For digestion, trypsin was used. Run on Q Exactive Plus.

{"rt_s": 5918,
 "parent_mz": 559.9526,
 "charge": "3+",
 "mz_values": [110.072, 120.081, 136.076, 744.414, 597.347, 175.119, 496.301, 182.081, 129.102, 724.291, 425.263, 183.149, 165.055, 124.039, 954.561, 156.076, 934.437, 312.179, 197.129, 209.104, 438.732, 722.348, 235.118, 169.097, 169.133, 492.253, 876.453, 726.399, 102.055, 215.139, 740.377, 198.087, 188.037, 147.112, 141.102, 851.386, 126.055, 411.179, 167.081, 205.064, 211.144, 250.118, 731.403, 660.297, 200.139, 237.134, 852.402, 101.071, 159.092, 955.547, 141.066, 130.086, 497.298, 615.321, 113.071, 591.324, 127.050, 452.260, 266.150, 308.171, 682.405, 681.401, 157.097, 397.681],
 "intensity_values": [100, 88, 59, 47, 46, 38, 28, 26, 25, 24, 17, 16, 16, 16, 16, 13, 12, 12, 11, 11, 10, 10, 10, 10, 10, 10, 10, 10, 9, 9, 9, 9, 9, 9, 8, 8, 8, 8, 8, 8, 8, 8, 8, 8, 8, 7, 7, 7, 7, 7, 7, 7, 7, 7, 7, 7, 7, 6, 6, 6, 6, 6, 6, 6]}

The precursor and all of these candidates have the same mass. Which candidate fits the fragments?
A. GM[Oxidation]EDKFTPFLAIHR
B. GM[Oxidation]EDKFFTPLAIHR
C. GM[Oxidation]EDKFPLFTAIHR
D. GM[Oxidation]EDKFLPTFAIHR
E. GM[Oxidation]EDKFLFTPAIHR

(C)

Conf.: almost certain
Peak annotations:
m/z 175.119: y1
m/z 312.179: y2
m/z 425.263: y3
m/z 496.301: y4
m/z 597.347: y5
m/z 744.414: y6
m/z 954.561: y8
m/z 205.064: b2
m/z 724.291: b6
m/z 411.179: b7(2+)
m/z 934.437: b8
m/z 726.399: y6-H2O
m/z 141.066: b2-CH4SO
m/z 660.297: b6-CH4SO
m/z 183.149: internal-PL-CO
m/z 211.144: internal-PL
m/z 102.055: imm(E)
m/z 110.072: imm(H)
m/z 120.081: imm(F)